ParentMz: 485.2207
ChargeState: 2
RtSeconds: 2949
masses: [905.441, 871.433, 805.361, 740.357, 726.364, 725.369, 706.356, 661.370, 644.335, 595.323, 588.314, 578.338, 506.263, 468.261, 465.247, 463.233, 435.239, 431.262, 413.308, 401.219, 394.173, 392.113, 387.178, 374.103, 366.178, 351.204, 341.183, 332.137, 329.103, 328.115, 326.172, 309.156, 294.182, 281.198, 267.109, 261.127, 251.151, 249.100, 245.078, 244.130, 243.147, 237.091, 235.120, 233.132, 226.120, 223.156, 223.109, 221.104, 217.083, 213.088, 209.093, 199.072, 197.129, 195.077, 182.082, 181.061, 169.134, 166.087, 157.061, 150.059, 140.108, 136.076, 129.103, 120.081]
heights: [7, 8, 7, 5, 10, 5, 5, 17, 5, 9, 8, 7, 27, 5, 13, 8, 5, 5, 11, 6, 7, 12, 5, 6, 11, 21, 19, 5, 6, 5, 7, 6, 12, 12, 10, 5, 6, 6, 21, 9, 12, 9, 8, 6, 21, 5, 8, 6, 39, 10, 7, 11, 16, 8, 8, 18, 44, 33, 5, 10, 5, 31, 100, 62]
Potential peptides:
1. DEM(ox)LNKGF (confidence 99%)
Molecular formula: C41H64N10O15S | Error: -0.5 ppm | Matched intensity: 31% | Bonds covered: 6 of 7 | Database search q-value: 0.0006 | Neutral mass: 968.427 Da | Residues whose order the peaks leave open: D1-E2
Peak annotations: 120.081: Imm-F, 166.087: y1, 217.083: a2, 223.109: y2, 245.078: b2, 328.115: b3-CH4SO, 351.204: y3, 374.103: b3-H2O, 392.113: b3, 394.173: b7-NH3++, 465.247: y4, 578.338: y5, 661.370: y6-CH4SO, 725.369: y6, 740.357: b7-CH4SO
Another precursor seems to contribute: PVEHPDKF, charge 2, m/z 484.75; its peaks: 197.129: b2, 294.182: y2, 326.172: b3, 463.233: b4, 506.263: y4, 871.433: y7

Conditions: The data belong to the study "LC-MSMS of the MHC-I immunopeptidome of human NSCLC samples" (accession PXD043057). The sample under study is from Homo sapiens. The samples were not digested with a protease. These spectra were measured on orbitrap.